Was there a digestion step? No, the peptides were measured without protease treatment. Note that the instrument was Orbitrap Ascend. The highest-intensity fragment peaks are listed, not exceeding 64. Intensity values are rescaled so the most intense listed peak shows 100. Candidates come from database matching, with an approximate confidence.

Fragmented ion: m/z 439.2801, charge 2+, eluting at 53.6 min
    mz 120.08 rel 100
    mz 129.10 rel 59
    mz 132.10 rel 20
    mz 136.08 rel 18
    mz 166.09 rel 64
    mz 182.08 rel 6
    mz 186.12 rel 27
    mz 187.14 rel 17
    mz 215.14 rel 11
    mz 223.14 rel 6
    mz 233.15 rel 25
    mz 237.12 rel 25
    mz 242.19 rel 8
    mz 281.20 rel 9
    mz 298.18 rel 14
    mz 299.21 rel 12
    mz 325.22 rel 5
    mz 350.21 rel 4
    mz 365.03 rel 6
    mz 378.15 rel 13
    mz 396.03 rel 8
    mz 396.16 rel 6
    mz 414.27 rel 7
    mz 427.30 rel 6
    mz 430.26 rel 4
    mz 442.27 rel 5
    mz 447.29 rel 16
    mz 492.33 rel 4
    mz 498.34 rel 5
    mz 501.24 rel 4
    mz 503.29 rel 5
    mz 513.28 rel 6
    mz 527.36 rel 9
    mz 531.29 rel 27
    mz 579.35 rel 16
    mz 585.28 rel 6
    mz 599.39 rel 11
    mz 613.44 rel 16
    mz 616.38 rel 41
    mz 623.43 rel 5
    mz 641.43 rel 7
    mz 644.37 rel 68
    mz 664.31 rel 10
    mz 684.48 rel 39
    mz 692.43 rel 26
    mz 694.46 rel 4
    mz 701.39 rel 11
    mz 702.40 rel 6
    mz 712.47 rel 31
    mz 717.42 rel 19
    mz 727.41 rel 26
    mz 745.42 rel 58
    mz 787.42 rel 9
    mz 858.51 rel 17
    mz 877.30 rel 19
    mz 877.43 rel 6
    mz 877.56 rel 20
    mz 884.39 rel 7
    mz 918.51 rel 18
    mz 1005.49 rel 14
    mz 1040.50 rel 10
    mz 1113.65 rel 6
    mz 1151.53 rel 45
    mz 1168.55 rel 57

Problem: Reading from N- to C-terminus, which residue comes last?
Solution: It is phenylalanine (F).

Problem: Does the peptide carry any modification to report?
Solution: The answer is no.

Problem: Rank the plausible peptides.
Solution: GKIKTIAF (prob. 0.99)

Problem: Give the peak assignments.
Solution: {"166.09": "y1", "237.12": "y2", "350.21": "y3", "579.35": "y5", "692.43": "y6", "186.12": "b2", "299.21": "b3", "427.30": "b4", "641.43": "b6", "712.47": "b7", "281.20": "b3-H2O", "623.43": "b6-H2O", "694.46": "b7-H2O", "613.44": "a6", "684.48": "a7", "414.27": "KTIA internal", "120.08": "immonium F"}
Apparently also in the isolation window: FQRGYYRYY (3+), giving y1 182.08, y3 501.24, y4 664.31, y6 884.39, y7 1040.50, y8 1168.55